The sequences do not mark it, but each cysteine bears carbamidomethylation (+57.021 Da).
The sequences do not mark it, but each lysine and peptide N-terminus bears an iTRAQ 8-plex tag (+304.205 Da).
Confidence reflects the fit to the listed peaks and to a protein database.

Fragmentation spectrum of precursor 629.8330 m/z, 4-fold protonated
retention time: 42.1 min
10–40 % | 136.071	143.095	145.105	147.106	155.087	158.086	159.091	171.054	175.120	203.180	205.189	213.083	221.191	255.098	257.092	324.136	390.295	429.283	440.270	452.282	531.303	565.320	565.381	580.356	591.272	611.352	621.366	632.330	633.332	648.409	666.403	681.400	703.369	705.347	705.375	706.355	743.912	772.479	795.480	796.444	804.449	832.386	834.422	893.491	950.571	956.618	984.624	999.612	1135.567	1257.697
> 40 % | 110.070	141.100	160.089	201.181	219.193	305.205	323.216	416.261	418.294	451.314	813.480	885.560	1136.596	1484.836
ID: LFTFHADICTLPDTEK [almost certain]
Modified residues: only the fixed ones
Molecular formula: C100[13C]14H178N26[15N]2O33S
Calculated monoisotopic mass: 2515.3242 Da
Share of listed intensity explained: 30%
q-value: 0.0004
From protein: Albumin (ALB, P02769)
Protein positions: 529-544
Taxon: Bos taurus
Assignments: y1 +K at 451.314, y2 +E at 580.356, y3 +T at 681.400, y4 +D at 796.444, y5 +P at 893.491, b1 +L at 418.294, b3 +FT at 666.403, b4 +F at 813.480, b7 +HAD at 1136.596, b9^2 +IC at 705.375, b3-H2O at 648.409, b4-H2O at 795.480, a1 at 390.295, immonium H at 110.070

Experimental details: The sample derives from Mus musculus. Proteolytic enzyme: trypsin. Instrument used: TripleTOF 5600.